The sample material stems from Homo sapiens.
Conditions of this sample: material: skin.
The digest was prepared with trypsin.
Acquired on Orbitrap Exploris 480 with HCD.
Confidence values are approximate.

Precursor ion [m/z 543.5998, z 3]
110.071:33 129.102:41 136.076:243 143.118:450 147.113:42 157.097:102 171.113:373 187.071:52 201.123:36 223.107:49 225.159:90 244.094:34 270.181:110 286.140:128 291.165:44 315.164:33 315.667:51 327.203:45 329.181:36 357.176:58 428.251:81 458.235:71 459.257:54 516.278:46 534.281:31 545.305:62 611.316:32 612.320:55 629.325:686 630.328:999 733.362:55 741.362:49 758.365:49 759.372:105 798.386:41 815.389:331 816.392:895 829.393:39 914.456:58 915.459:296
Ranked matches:
1. YSAELHVAHW[+15.9949]NSAK (confidence 35%)
Assigned peaks:
110.071 33 immonium H
129.102 41 y1-H2O
136.076 243 immonium Y
143.118 450 ?
147.113 42 y1
157.097 102 ?
171.113 373 ?
187.071 52 ?
201.123 36 y2-NH3
223.107 49 a2
225.159 90 ?
244.094 34 ?
270.181 110 ?
286.140 128 ?
291.165 44 ?
315.164 33 ?
315.667 51 ?
327.203 45 ?
329.181 36 ?
357.176 58 ?
428.251 81 ?
458.235 71 ?
459.257 54 ?
516.278 46 ?
534.281 31 ?
545.305 62 ?
611.316 32 ?
612.320 55 ?
629.325 686 ?
630.328 999 ?
733.362 55 y13(2+)
741.362 49 ?
758.365 49 y6
759.372 105 ?
798.386 41 ?
815.389 331 ?
816.392 895 ?
829.393 39 y7
914.456 58 ?
915.459 296 ?